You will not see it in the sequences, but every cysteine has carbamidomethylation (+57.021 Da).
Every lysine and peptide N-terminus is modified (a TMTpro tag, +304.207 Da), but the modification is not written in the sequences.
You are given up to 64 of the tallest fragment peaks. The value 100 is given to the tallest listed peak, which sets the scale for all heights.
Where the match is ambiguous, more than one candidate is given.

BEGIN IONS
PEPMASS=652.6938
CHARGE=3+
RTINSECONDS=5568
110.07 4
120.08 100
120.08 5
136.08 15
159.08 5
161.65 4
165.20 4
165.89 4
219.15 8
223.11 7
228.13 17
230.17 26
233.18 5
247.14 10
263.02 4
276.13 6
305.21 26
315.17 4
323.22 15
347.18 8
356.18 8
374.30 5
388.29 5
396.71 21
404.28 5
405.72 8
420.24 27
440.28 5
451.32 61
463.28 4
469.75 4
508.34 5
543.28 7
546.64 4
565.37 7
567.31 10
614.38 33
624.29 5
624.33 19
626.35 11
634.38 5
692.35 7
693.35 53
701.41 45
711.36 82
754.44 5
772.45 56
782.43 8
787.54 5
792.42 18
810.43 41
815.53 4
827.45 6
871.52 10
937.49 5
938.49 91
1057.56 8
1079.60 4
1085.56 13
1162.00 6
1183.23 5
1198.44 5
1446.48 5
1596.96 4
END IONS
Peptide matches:
- N[Deamidated]FGSVQFVASYK [firm]
Modifications: deamidation on N1
Molecular formula: C79[13C]14H140N16[15N]4O25
Bond coverage: 11 of 11
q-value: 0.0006
Residues the ladder does not order: none
Peak assignments: 120.08 -> Imm-F | 938.49 -> b6 | 711.36 -> b4 | 451.32 -> y1 | 772.45 -> y4 | 693.35 -> b4-H2O | 701.41 -> y3 | 810.43 -> b5 | 614.38 -> y2 | 420.24 -> b1 | 305.21 -> tag ion | 624.33 -> b3 | 792.42 -> b5-H2O | 228.13 -> int VQ | 136.08 -> Imm-Y | 1085.56 -> b7 | 871.52 -> y5 | 567.31 -> b2 | 247.14 -> int FV | 782.43 -> a5 | 219.15 -> int FV-CO | 1057.56 -> a7 | 276.13 -> int QF | 754.44 -> y4-H2O | 159.08 -> int AS | 315.17 -> int SVQ

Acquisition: The sample material stems from Homo sapiens. The protein sample was treated with trypsin for digestion. Acquired on Orbitrap Exploris 480 with HCD.